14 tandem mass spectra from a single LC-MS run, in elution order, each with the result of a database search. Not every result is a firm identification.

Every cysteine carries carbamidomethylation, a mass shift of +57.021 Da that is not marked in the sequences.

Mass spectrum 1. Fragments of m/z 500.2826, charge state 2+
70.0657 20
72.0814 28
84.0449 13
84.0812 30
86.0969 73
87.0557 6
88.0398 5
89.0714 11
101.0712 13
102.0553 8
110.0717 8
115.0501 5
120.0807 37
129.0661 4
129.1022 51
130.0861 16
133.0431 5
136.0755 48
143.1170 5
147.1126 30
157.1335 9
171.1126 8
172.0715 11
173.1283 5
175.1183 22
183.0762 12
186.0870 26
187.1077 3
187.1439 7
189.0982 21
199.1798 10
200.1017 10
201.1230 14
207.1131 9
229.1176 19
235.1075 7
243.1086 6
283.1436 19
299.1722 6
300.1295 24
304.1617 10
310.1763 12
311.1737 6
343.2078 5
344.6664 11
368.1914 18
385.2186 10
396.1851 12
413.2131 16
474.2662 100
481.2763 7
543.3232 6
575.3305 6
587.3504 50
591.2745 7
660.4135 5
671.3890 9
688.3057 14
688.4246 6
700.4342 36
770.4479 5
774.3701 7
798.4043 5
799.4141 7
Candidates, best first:
- GGGQIIPTTR [99%]
Fragment matches: [(175.12, "y_1"), (474.27, "y_4"), (587.35, "y_5"), (700.43, "y_6"), (115.05, "b_2"), (172.07, "b_3"), (300.13, "b_4"), (413.21, "b_5"), (396.19, "b_5-NH3"), (87.06, "a_2"), (385.22, "a_5"), (243.11, "internal GGQ"), (299.17, "internal GQI"), (70.07, "Imm-P"), (84.04, "Imm-Q-NH3"), (86.10, "Imm-L/I"), (101.07, "Imm-Q")]

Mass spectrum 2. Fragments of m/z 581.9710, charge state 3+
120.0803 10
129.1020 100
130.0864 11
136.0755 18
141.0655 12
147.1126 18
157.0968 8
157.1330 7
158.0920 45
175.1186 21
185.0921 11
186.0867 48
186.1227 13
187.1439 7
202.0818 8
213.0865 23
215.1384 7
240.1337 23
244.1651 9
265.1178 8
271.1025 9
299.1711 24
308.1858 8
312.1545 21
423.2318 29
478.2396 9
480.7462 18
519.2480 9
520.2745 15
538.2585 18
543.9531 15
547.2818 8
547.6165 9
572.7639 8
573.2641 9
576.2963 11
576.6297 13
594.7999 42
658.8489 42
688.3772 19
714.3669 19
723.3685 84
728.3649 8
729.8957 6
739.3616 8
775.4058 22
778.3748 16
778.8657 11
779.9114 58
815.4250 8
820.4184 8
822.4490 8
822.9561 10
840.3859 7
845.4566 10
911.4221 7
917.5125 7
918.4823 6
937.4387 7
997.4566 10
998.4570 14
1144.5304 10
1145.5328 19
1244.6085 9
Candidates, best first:
- NAIEKLDDTELNGRR [99%]
Fragment matches: [(175.12, "y_1"), (308.19, "y_5++"), (845.46, "y_7"), (423.23, "y_7++"), (480.75, "y_8++"), (538.26, "y_9++"), (594.80, "y_10++"), (658.85, "y_11++"), (723.37, "y_12++"), (779.91, "y_13++"), (520.27, "y_13+++"), (815.43, "y_14++"), (543.95, "y_14+++"), (186.09, "b_2"), (299.17, "b_3"), (714.37, "y_12-H2O++"), (158.09, "a_2"), (576.30, "parent-NH3+++"), (576.63, "parent-NH3+++ 13C")]

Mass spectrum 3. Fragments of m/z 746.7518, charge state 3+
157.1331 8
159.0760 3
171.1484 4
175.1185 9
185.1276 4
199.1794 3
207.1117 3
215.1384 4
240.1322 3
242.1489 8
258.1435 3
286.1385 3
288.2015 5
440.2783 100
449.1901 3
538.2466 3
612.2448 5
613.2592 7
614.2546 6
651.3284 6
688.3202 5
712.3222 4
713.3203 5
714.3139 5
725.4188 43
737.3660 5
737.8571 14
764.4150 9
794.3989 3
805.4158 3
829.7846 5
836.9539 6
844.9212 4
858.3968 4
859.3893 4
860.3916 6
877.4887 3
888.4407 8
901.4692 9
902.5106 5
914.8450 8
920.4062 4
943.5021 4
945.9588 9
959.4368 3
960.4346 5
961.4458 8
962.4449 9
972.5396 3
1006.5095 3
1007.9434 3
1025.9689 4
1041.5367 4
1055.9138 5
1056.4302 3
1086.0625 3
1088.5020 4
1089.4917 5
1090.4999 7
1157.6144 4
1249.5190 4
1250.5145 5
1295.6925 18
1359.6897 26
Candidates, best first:
- VVM(ox)ATNRIETLDPALIRPGR [60%]
Fragment matches: [(175.12, "y_1"), (440.28, "y_8++"), (1359.69, "b_12"), (877.49, "b_16++"), (902.51, "y_16-H2O++"), (1295.69, "b_12-CH4SO"), (171.15, "a_2"), (725.42, "parent-CH4SO+++")]

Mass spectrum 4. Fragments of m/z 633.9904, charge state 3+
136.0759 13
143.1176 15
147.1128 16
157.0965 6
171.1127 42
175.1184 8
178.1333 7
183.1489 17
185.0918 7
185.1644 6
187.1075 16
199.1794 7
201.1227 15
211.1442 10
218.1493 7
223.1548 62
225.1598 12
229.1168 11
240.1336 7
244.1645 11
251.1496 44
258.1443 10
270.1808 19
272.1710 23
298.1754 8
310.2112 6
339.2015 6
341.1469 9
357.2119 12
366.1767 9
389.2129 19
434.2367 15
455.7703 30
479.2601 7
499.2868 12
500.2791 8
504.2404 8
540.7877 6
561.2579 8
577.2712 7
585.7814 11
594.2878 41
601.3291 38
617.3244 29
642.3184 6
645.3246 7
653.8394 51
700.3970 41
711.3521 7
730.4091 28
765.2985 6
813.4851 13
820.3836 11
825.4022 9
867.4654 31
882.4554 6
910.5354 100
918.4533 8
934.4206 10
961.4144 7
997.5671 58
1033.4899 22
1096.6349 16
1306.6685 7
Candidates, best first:
- HIDIDPENVHILDGNAK [99%]
Fragment matches: [(147.11, "y_1"), (218.15, "y_2"), (389.21, "y_4"), (504.24, "y_5"), (617.32, "y_6"), (730.41, "y_7"), (867.47, "y_8"), (434.24, "y_8++"), (540.79, "y_10++"), (1306.67, "y_12"), (653.84, "y_12++"), (711.35, "y_13++"), (825.40, "y_15++"), (251.15, "b_2"), (366.18, "b_3"), (479.26, "b_4"), (240.13, "b_4++"), (594.29, "b_5"), (820.38, "b_7"), (934.42, "b_8"), (1033.49, "b_9"), (585.78, "b_10++"), (642.32, "b_11++"), (201.12, "y_2-NH3"), (645.32, "y_12-NH3++"), (577.27, "b_10-NH3++"), (223.15, "a_2"), (229.12, "internal ID"), (341.15, "internal PEN")]

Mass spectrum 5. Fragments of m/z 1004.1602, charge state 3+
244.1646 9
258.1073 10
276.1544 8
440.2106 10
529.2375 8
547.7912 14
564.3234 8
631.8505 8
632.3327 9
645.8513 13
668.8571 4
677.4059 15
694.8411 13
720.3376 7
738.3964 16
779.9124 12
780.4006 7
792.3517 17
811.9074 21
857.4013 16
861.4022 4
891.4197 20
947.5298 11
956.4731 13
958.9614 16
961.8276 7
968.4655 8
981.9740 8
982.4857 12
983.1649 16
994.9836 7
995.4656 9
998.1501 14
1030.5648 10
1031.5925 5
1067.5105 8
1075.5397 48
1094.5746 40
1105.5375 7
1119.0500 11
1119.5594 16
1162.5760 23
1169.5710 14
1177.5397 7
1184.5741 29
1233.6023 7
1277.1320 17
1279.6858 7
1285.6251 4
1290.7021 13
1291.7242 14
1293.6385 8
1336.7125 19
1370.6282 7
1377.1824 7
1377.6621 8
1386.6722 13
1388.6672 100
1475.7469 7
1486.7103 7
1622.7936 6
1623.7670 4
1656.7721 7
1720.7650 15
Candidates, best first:
- KANLHIGNVM(ox)PVGQM(ox)PEGTIVCNLEEK [99%]
Fragment matches: [(276.15, "y_2"), (792.35, "y_6"), (891.42, "y_7"), (1105.54, "y_9"), (1162.58, "y_10"), (1388.67, "y_12"), (694.84, "y_12++"), (1720.77, "y_15"), (958.96, "y_17++"), (564.32, "b_5"), (677.41, "b_6"), (947.53, "b_9"), (1094.57, "b_10"), (547.79, "b_10++"), (1290.70, "b_12"), (645.85, "b_12++"), (738.40, "b_14++"), (1622.79, "b_15"), (811.91, "b_15++"), (994.98, "b_19-H2O++"), (995.47, "b_19-NH3++"), (998.15, "parent-H2O+++")]

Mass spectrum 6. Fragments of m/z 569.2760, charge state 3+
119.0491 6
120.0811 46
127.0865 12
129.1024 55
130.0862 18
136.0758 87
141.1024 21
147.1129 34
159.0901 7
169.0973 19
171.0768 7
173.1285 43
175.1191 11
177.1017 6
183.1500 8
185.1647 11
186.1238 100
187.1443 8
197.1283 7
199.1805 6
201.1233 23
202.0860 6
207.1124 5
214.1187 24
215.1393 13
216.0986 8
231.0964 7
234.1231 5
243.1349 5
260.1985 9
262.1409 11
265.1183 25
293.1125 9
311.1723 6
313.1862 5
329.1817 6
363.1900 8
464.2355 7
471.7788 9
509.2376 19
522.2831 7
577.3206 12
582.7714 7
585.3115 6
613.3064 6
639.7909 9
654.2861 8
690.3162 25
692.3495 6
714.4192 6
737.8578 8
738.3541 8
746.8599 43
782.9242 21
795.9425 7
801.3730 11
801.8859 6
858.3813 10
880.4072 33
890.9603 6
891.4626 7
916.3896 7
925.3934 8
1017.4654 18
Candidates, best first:
- NVLTNFHGMDLTTDK [90%]
Fragment matches: [(147.11, "y_1"), (262.14, "y_2"), (363.19, "y_3"), (464.24, "y_4"), (577.32, "y_5"), (692.35, "y_6"), (880.41, "y_8"), (1017.47, "y_9"), (509.24, "y_9++"), (582.77, "y_10++"), (639.79, "y_11++"), (690.32, "y_12++"), (746.86, "y_13++"), (214.12, "b_2"), (129.10, "y_1-H2O"), (130.09, "y_1-NH3"), (737.86, "y_13-H2O++"), (186.12, "a_2"), (187.14, "internal LT-CO"), (197.13, "internal LT-H2O"), (215.14, "internal LT"), (216.10, "internal TN"), (311.17, "internal LTN-H2O"), (329.18, "internal LTN"), (120.08, "Imm-F"), (738.35, "y_13-H2O++ 13C")]

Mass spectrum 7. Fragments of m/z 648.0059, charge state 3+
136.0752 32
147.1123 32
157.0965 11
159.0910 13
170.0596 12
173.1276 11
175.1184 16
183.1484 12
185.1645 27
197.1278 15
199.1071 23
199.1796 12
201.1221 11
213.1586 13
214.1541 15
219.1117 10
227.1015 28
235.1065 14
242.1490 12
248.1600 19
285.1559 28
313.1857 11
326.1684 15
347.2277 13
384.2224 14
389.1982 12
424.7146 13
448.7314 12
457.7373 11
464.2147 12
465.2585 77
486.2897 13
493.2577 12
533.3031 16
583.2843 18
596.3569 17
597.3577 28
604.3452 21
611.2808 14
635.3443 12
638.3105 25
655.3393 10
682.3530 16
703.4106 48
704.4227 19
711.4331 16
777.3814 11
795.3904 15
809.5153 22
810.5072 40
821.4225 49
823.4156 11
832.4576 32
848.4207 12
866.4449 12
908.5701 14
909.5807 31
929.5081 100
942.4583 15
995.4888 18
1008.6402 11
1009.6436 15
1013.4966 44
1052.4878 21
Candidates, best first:
- EKTHIADFAPEVAWVTK [99%]
Fragment matches: [(147.11, "y_1"), (248.16, "y_2"), (347.23, "y_3"), (533.30, "y_4"), (604.35, "y_5"), (703.41, "y_6"), (832.46, "y_7"), (929.51, "y_8"), (465.26, "y_8++"), (795.39, "b_7"), (942.46, "b_8"), (1013.50, "b_9"), (777.38, "b_7-H2O"), (389.20, "b_7-H2O++"), (995.49, "b_9-H2O"), (326.17, "internal PEV"), (583.28, "internal PEVAW"), (682.35, "internal PEVAWV"), (159.09, "Imm-W")]

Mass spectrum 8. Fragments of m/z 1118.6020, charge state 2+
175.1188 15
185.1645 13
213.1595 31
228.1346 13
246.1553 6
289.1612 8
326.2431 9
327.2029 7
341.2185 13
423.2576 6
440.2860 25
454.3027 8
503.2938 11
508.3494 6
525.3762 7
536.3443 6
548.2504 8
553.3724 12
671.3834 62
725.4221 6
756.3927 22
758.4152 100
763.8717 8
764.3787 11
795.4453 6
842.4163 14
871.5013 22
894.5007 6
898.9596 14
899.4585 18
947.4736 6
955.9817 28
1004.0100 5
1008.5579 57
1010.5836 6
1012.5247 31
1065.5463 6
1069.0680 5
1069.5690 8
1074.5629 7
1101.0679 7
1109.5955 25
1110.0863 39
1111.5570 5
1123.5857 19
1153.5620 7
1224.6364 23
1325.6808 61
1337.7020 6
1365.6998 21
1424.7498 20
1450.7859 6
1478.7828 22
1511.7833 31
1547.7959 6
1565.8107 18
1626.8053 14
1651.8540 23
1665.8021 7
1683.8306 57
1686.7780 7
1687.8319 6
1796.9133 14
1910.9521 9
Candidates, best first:
- VLLNLGDSVTTDHISPAGSIAR [99%]
Fragment matches: [(175.12, "y_1"), (246.16, "y_2"), (503.29, "y_5"), (671.38, "y_7"), (758.42, "y_8"), (871.50, "y_9"), (1008.56, "y_10"), (1123.59, "y_11"), (1224.64, "y_12"), (1325.68, "y_13"), (1424.75, "y_14"), (1511.78, "y_15"), (756.39, "y_15++"), (1626.81, "y_16"), (1683.83, "y_17"), (842.42, "y_17++"), (1796.91, "y_18"), (898.96, "y_18++"), (1910.95, "y_19"), (955.98, "y_19++"), (1012.52, "y_20++"), (1069.07, "y_21++"), (213.16, "b_2"), (326.24, "b_3"), (440.29, "b_4"), (553.37, "b_5"), (725.42, "b_7"), (1365.70, "b_13"), (1478.78, "b_14"), (1565.81, "b_15"), (947.47, "y_19-NH3++"), (1004.01, "y_20-NH3++"), (423.26, "b_4-NH3"), (536.34, "b_5-NH3"), (894.50, "b_9-NH3"), (1547.80, "b_15-H2O"), (185.16, "a_2"), (525.38, "a_5"), (1337.70, "a_13"), (1450.79, "a_14"), (1109.60, "parent-H2O++"), (1110.09, "parent-NH3++"), (228.13, "internal LN"), (341.22, "internal LLN"), (454.30, "internal LLNL"), (899.46, "y_18++ 13C"), (1069.57, "y_21++ 13C")]

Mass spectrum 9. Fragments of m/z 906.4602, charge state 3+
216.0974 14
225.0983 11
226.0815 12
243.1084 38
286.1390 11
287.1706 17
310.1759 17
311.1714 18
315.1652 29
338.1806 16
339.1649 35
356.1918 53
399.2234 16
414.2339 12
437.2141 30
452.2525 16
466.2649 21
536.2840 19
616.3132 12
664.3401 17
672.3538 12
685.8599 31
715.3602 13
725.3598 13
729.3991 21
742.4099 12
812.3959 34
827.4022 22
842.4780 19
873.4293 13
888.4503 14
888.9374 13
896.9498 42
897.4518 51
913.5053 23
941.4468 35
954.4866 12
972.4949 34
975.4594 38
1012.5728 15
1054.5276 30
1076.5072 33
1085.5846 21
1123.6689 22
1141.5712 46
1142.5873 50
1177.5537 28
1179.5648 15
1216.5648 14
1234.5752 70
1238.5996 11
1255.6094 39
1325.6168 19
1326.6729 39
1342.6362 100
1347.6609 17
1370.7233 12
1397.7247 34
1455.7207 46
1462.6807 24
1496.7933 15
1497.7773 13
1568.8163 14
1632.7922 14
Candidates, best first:
- KDKDDIGTVIGIDLGTTYSCVGVYK [99%]
Fragment matches: [(310.18, "y_2"), (466.26, "y_4"), (725.36, "y_6"), (812.40, "y_7"), (975.46, "y_8"), (1076.51, "y_9"), (1177.55, "y_10"), (1234.58, "y_11"), (1347.66, "y_12"), (1462.68, "y_13"), (1632.79, "y_15"), (715.36, "b_6"), (873.43, "b_8"), (437.21, "b_8++"), (972.49, "b_9"), (1085.58, "b_10"), (1370.72, "b_13"), (685.86, "b_13++"), (742.41, "b_14++"), (1216.56, "y_11-H2O"), (954.49, "b_9-H2O"), (286.14, "internal DIG"), (399.22, "internal IGID")]

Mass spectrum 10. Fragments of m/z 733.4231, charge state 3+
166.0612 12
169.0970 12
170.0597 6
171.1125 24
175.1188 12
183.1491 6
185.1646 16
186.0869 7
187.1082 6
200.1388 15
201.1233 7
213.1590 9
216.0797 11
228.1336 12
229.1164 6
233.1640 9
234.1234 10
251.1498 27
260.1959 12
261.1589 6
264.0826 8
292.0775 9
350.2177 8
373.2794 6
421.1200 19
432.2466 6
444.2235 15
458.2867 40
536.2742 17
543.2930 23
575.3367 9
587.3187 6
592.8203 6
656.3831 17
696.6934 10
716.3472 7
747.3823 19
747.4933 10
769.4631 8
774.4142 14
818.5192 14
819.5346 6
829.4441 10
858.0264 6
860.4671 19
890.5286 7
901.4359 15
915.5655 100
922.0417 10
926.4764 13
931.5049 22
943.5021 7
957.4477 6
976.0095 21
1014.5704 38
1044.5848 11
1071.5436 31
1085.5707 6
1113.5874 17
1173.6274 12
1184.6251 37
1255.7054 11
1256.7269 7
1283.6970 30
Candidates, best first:
- AVGQEITRTDLVPAFQVLLK [90%]
Fragment matches: [(260.20, "y_2"), (373.28, "y_3"), (818.52, "y_7"), (915.57, "y_8"), (458.29, "y_8++"), (922.04, "y_16++"), (1014.57, "y_18++"), (171.11, "b_2"), (228.13, "b_3"), (1071.54, "b_10"), (536.27, "b_10++"), (1184.63, "b_11"), (592.82, "b_11++"), (1283.70, "b_12"), (200.14, "a_3"), (1255.71, "a_12"), (169.10, "internal PA"), (185.16, "internal LV-CO"), (186.09, "internal GQ"), (201.12, "internal DL-CO"), (213.16, "internal LV"), (229.12, "internal DL"), (444.22, "internal PAFQ"), (543.29, "internal PAFQV")]

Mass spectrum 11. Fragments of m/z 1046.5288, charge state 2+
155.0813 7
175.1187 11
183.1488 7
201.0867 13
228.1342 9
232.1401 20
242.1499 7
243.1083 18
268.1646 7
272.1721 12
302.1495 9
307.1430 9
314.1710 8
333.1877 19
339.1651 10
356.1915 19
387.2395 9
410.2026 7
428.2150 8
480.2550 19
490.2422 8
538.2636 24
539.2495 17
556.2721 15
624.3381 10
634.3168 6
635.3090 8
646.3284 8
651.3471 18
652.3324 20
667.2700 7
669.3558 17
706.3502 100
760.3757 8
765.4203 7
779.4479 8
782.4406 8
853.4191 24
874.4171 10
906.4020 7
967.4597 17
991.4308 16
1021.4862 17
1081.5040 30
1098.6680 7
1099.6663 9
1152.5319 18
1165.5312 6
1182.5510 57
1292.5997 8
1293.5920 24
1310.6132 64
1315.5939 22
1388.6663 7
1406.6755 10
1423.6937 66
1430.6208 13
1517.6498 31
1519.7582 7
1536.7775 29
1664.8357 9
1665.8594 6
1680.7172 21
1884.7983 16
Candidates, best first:
- EALNQLLQTNNFPEFTGR [99%]
Fragment matches: [(175.12, "y_1"), (232.14, "y_2"), (333.19, "y_3"), (480.26, "y_4"), (706.35, "y_6"), (853.42, "y_7"), (967.46, "y_8"), (1081.50, "y_9"), (1182.55, "y_10"), (1310.61, "y_11"), (1423.69, "y_12"), (1536.78, "y_13"), (1664.84, "y_14"), (201.09, "b_2"), (314.17, "b_3"), (428.22, "b_4"), (556.27, "b_5"), (669.36, "b_6"), (782.44, "b_7"), (1165.53, "y_10-NH3"), (1292.60, "y_11-H2O"), (1293.59, "y_11-NH3"), (1406.68, "y_12-NH3"), (1519.76, "y_13-NH3"), (760.38, "y_13-NH3++"), (410.20, "b_4-H2O"), (538.26, "b_5-H2O"), (539.25, "b_5-NH3"), (651.35, "b_6-H2O"), (652.33, "b_6-NH3"), (765.42, "b_7-NH3"), (228.13, "internal LN"), (242.15, "internal QL"), (243.11, "internal NQ"), (356.19, "internal LNQ")]

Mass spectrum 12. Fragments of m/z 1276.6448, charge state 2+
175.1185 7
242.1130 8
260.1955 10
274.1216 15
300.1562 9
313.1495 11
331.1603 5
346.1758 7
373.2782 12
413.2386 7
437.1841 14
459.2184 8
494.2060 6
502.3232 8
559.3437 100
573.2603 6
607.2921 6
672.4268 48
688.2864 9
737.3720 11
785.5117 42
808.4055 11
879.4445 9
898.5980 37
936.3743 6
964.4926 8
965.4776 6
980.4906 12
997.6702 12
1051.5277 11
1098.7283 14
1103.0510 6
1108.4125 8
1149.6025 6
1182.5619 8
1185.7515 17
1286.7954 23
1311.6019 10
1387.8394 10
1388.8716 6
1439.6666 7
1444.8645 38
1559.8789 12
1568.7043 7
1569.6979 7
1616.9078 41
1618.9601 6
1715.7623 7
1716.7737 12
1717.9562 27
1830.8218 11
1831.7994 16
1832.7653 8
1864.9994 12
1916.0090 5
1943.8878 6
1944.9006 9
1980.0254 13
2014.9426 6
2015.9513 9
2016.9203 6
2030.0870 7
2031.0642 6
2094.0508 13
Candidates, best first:
- ASTAQNDM(ox)TGDGTTSTVLLIGELLK [99%]
Fragment matches: [(260.20, "y_2"), (373.28, "y_3"), (502.32, "y_4"), (559.34, "y_5"), (672.43, "y_6"), (785.51, "y_7"), (898.60, "y_8"), (997.67, "y_9"), (1098.73, "y_10"), (1185.75, "y_11"), (1286.80, "y_12"), (1387.84, "y_13"), (1444.86, "y_14"), (1559.88, "y_15"), (1616.91, "y_16"), (1717.96, "y_17"), (1865.00, "y_18"), (1980.03, "y_19"), (2094.05, "y_20"), (331.16, "b_4"), (459.22, "b_5"), (573.26, "b_6"), (688.29, "b_7"), (936.37, "b_9"), (1108.41, "b_11"), (1916.01, "y_19-CH4SO"), (1103.05, "y_21-NH3++"), (242.11, "b_3-H2O"), (313.15, "b_4-H2O"), (300.16, "internal IGE"), (413.24, "internal LIGE")]
Further peaks fit a co-eluting peptide: LCYVALDFEQEMATAASSSSLEK, charge 2, m/z 1275.59; its peaks: b_2 274.12, b_3 437.18, b_5 607.29, y_8 808.41, y_9 879.44, y_10 980.49, y_11 1051.53, y_12 1182.56, y_13 1311.60, y_14 1439.67, y_15 1568.70, y_18 1943.89

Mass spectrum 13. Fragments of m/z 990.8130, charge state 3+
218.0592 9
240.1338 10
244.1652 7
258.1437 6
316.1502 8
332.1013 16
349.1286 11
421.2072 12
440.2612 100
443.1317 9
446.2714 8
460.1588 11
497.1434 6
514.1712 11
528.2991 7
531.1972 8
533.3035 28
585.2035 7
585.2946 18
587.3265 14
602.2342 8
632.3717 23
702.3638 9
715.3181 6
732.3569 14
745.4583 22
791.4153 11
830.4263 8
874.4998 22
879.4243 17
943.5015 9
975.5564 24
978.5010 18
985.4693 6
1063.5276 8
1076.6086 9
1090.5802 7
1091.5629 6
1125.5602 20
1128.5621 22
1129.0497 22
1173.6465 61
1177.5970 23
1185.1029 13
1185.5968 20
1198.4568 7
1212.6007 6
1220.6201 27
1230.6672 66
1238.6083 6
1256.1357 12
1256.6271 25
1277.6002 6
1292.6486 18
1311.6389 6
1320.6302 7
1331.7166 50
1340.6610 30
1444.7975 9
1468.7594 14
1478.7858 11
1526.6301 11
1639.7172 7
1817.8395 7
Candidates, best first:
- CGNQAAIMELDDALKYSFLQFDPAPR [99%]
Fragment matches: [(440.26, "y_4"), (702.36, "y_6"), (830.43, "y_7"), (943.50, "y_8"), (1090.58, "y_9"), (1177.60, "y_10"), (1340.66, "y_11"), (1468.76, "y_12"), (791.42, "y_13++"), (1128.56, "y_19++"), (1185.10, "y_20++"), (1220.62, "y_21++"), (1256.14, "y_22++"), (218.06, "b_2"), (332.10, "b_3"), (460.16, "b_4"), (531.20, "b_5"), (602.23, "b_6"), (715.32, "b_7"), (1311.64, "y_23-NH3++"), (443.13, "b_4-NH3"), (514.17, "b_5-NH3"), (585.20, "b_6-NH3"), (1185.60, "y_20++ 13C"), (1256.63, "y_22++ 13C")]
Further peaks fit a co-eluting peptide: EKYPWCEFAEDALTGPTTELVSSLAR, charge 3, m/z 990.81; its peaks: b_2 258.14, b_3 421.21, y_4 446.27, y_5 533.30, y_6 632.37, y_7 745.46, y_8 874.50, y_11 1173.65, y_12 1230.67, y_13 1331.72, y_14 1444.80, b_12 1526.63, b_13 1639.72

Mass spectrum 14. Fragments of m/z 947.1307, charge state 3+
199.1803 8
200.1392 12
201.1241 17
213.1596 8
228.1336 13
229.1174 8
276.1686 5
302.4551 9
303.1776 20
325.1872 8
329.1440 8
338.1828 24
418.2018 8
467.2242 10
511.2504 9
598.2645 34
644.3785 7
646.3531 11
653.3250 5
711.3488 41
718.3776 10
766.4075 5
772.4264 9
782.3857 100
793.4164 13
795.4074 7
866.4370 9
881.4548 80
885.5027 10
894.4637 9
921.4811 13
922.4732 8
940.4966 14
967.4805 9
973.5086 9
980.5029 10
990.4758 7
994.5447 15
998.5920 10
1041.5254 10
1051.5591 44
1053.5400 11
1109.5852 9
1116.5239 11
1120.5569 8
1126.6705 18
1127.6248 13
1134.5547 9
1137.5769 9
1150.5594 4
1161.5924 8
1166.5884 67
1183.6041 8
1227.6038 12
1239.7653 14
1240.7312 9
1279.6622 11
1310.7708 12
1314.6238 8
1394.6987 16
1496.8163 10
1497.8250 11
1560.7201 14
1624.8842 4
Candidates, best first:
- FKELQFFTGESMDIDGLVALMEYR [99%]
Fragment matches: [(338.18, "y_2"), (467.22, "y_3"), (598.26, "y_4"), (711.35, "y_5"), (782.39, "y_6"), (881.45, "y_7"), (994.54, "y_8"), (1051.56, "y_9"), (1166.59, "y_10"), (1279.66, "y_11"), (1394.70, "y_12"), (276.17, "b_2"), (646.35, "b_5"), (793.42, "b_6"), (940.50, "b_7"), (1041.53, "b_8"), (1227.60, "b_10"), (1314.62, "b_11"), (1560.72, "b_13"), (922.47, "b_7-H2O"), (201.12, "internal DI-CO"), (213.16, "internal LV"), (229.12, "internal DI")]

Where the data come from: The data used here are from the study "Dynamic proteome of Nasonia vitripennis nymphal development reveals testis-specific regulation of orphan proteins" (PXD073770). Source organism: Nasonia vitripennis. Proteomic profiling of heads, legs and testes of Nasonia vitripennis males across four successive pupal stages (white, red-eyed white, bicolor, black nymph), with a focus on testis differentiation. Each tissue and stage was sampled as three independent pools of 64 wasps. enzyme=trypsin. Instrument: Q Exactive HF.